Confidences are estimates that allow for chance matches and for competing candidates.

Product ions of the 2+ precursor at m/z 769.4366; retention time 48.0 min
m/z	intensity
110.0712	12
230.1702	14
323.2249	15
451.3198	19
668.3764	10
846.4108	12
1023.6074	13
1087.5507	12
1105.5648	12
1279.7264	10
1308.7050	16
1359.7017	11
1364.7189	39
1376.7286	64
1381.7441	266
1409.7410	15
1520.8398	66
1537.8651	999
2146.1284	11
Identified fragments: 451.3198 y1 +K(+304.21), 1381.7441 y9, 846.4108 b7, 1087.5507 b9 +LQ, 1364.7189 y9-NH3, 1537.8651 p
Possible peptides: {"RNEFLGELQK(+304.21)": "about even"}

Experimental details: This sample is of Rattus norvegicus origin. Conditions of this sample: material: hippocampus; time: young adult (8 weeks old at start); tmt mix: ethanol gavage and water gavage rats; fraction: 20. Proteolysis was carried out with trypsin. Tandem mass spectra were obtained on Q Exactive HF.